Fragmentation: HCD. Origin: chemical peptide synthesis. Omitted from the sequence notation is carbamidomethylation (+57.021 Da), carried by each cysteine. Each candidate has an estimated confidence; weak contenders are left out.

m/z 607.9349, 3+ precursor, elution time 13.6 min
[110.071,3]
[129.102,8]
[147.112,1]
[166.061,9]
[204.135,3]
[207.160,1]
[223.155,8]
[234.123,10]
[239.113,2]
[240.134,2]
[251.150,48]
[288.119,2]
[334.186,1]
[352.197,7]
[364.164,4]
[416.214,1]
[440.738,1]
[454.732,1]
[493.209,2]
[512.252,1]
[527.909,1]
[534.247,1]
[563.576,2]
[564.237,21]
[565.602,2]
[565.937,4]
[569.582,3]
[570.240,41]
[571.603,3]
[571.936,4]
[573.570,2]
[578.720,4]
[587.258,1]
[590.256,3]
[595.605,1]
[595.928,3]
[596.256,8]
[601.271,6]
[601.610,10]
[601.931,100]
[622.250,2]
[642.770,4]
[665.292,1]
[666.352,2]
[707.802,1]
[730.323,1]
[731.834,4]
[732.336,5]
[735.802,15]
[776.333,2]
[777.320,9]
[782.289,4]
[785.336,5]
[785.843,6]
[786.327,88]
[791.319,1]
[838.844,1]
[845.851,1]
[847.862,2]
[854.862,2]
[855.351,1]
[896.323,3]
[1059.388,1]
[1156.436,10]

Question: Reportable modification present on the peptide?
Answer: Nope.

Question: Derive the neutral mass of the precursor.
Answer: 1820.783 Da, which is the difference m/z − 1.00728 multiplied by 3.

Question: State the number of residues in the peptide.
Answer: Number of residues: 15.

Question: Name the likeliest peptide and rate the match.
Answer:
1. LHTGEKPYNCEECGK, probability 0.99

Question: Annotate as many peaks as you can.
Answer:
110.07: immonium H
129.10: y1-H2O
147.11: y1
204.14: y2
223.16: a2
239.11: internal HT
251.15: b2
288.12: internal TGE
334.19: b3-H2O
352.20: b3
364.16: y3
416.21: internal TGEK
454.73: b8-H2O++
493.21: y4
512.25: b9-NH3++
570.24: y14+++
578.72: y9++
601.93: parent-H2O+++
622.25: y5
642.77: y10++
665.29: b11++
666.35: b6
735.80: y12++
777.32: y13-H2O++
782.29: y6
786.33: y13++
845.85: y14-H2O++
854.86: y14++
896.32: y7
1059.39: y8
1156.44: y9